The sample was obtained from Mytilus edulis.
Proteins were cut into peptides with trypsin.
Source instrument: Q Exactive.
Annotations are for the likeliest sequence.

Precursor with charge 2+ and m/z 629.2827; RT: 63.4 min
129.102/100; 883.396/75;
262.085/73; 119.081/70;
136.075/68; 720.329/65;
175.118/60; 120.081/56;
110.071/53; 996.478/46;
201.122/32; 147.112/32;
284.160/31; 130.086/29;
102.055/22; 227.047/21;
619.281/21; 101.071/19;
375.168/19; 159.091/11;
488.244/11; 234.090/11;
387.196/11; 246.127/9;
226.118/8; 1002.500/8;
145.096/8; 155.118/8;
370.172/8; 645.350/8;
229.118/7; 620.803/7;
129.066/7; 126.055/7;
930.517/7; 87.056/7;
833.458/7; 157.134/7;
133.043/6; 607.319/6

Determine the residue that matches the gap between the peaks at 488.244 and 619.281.
With a residue mass of 131.040, methionine (M) matches the gap of 131.037.

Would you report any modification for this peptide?
Yes, the peptide is modified: carbamidomethylation on C2.

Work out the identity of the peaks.
175.118	y1 +R
387.196	y3 +PD
488.244	y4 +T
619.281	y5 +M
720.329	y6 +T
883.396	y7 +Y
996.478	y8 +L
262.085	b2 +TC(cam)
375.168	b3 +L
370.172	y3-NH3
234.090	a2
133.043	Imm-C(cam)
136.075	Imm-Y

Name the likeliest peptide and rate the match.
TC(cam)LYTMTPDR (prob. 99%)

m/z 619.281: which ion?
The peak at m/z 619.281 is assigned to y5, which represents the last 5 residues (MTPDR), charge 1+.

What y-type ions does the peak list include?
y1, y3, y4, y5, y6, y7 and y8.

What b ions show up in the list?
b2 and b3.

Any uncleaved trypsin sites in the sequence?
No missed sites.